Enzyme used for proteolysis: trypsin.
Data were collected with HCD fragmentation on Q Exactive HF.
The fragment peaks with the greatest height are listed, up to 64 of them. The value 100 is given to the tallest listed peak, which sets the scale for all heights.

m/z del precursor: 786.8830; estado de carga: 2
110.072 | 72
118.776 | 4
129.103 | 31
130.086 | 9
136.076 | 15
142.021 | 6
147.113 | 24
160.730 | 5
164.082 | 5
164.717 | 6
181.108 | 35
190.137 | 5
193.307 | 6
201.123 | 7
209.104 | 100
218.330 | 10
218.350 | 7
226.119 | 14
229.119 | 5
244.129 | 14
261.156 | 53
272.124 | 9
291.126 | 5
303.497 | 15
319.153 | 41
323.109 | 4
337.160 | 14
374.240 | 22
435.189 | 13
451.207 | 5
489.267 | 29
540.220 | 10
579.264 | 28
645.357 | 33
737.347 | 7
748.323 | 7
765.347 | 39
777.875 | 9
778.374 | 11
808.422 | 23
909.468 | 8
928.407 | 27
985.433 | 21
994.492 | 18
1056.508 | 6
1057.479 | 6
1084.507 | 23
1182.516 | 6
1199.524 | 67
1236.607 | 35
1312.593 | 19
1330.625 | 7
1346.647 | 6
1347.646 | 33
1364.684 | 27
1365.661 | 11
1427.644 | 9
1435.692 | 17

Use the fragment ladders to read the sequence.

With m/z 786.8830 and charge 2+, the precursor has a neutral mass of 1571.751 Da.

y fragments, read from the C-terminus, starting with one water and one proton (19.018):
y1 147.113: +128.095 = K
y2 261.156: +114.043 = N
y3 374.240: +113.084 = L/I
y4 489.267: +115.027 = D
y 645.357: +156.090 = tentatively R, or G + V, order unknown
y 808.422: +163.065 = Y
y 994.492: +186.070 = W
y 1236.607: +242.115 = tentatively E + L/I, or N + Q, order unknown
y 1435.692: +199.085 = tentatively A + Q, order unknown
Step from the final y ion to the whole peptide (MH+): 137.07 = H

b series, read from the N-terminus, beginning at a proton (1.007):
b2 209.104: +208.097 = tentatively A + H, order unknown
b3 337.160: +128.056 = Q
b 451.207: +114.047 = tentatively N, or G + G
b 579.264: +128.057 = Q
b 765.347: +186.083 = W
b 928.407: +163.060 = Y
b 985.433: +57.026 = G
b 1084.507: +99.074 = V
b 1199.524: +115.017 = D
b 1312.593: +113.069 = L/I
End of the b ladder to MH+ - H2O: 242.16 = tentatively K + N, order unknown

b 209.104 plus y 1435.692 differs from the neutral mass plus two protons by 71.03 = A

The steps fix HAQ[gap 114.047]QWYGVDLNK, where a mass stands for residues that they leave open. L = Leu or Ile.

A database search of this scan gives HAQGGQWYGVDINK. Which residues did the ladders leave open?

Gap 114.047 -> GG (114.043)
The whole peptide comes to 1571.748 Da, against 1571.751 measured.

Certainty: near certain
Ions assigned: 110.072: H immonium | 129.103: y1-H2O | 130.086: y1-NH3 | 136.076: Y immonium | 147.113: y1 | 181.108: a2 | 201.123: int(DI-CO) | 209.104: b2 | 229.119: int(DI) | 244.129: y2-NH3 | 261.156: y2 | 272.124: int(GVD) | 319.153: b3-H2O | 337.160: b3 | 374.240: y3 | 435.189: int(YGVD) | 451.207: b5 | 489.267: y4 | 579.264: b6 | 645.357: y6 | 737.347: a7 | 748.323: b7-NH3 | 765.347: b7 | 777.875: parent-H2O²⁺ | 778.374: parent-NH3²⁺ | 808.422: y7 | 928.407: b8 | 985.433: b9 | 994.492: y8 | 1056.508: a10 | 1084.507: b10 | 1199.524: b11 | 1236.607: y11 | 1312.593: b12 | 1346.647: y12-H2O | 1347.646: y12-NH3 | 1435.692: y13